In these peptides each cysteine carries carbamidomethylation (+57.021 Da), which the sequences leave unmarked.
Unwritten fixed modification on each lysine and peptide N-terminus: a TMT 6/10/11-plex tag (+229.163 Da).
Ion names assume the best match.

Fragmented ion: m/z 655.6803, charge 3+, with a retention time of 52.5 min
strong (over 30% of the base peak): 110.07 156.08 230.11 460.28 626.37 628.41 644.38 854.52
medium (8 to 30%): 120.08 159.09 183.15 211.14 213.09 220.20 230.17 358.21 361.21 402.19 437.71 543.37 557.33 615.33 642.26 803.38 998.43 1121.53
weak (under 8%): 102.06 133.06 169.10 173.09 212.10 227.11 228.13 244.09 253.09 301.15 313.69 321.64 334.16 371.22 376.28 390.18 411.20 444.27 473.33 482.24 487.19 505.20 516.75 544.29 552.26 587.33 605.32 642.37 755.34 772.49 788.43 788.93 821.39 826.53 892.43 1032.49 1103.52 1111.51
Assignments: 156.08 is y1 +H, 227.11 is y2 +A, 390.18 is y3 +Y, 505.20 is y4 +D, 642.26 is y5 +H, 321.64 is y5^2+, 755.34 is y6 +L, 998.43 is y8 +NE, 1111.51 is y9 +I, 444.27 is b2 +DV, 644.38 is b4 +LS, 854.52 is b6 +PI, 788.43 is b12^2+, 487.19 is y4-H2O, 626.37 is b4-H2O, 826.53 is a6, 102.06 is E immonium, 110.07 is H immonium, 230.17 is intact tag, 788.93 is b12^2+ M+1
Match: DVLSPIINELHDYAH
Confidence in the match: 99%
Modifications: only the fixed ones
Monoisotopic mass: 1964.0206 Da
Precursor error: -0.8 ppm
Backbone bonds with an ion: 10 of 14
From protein: Hemerythrin (DQK91_01060, A0A6P1ZL72)
Location: 42-56
Observed mass: 1964.019 Da
Order not shown by the fragments: D1-V2, L3-S4, P5-I6, N8-E9

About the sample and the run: Taxonomy: Oceanidesulfovibrio marinus. The sample was digested using trypsin. Instrument and fragmentation method: Q Exactive Plus, HCD.